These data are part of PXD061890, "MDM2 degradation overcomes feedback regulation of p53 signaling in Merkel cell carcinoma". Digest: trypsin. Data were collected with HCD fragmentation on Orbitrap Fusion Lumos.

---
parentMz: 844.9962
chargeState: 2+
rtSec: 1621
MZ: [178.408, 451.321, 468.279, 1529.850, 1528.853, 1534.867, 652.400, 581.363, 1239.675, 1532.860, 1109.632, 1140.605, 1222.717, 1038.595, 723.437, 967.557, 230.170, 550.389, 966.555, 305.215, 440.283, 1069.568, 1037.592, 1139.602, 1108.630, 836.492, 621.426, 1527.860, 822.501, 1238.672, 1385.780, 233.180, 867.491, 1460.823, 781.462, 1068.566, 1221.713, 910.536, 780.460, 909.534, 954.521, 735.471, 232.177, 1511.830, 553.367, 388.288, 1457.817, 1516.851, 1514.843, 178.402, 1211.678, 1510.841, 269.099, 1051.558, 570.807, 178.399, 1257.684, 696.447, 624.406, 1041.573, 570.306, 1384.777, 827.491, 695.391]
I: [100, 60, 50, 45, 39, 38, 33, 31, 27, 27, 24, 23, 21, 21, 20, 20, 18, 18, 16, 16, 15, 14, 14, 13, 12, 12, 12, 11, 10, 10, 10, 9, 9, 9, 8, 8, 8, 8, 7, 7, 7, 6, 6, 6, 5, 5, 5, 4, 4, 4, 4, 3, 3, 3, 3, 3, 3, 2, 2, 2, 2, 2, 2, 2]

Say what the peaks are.
tag ion = 305.215 | a1 = 440.283 | y1 = 451.321 | b1 = 468.279 | y2 = 550.389 | a2 = 553.367 | b2 = 581.363 | y3 = 621.426 | a3 = 624.406 | b3 = 652.400 | b4 = 723.437 | y4 = 735.471 | b5 = 780.460 | y5 = 822.501 | b6 = 867.491 | y6 = 909.534 | y6 isotope = 910.536 | b7 = 954.521 | y7 = 966.555 | y7 isotope = 967.557 | y8 = 1037.592 | b8 = 1068.566 | y9 = 1108.630 | b9 = 1139.602 | y10 = 1221.713 | b10 = 1238.672

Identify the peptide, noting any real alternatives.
{"(tmtpro)-YLAAGSSNAVK(tmtpro)": 0.99}

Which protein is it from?
Rab-like protein 3 (RABL3, Q5HYI8), residues 185 to 195.

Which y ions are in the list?
y1, y2, y3, y4, y5, y6, y7, y8, y9 and y10.

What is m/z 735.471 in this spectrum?
The annotation at m/z 735.471 is y4, which stands for the last 4 residues (NAVK), charge 1+.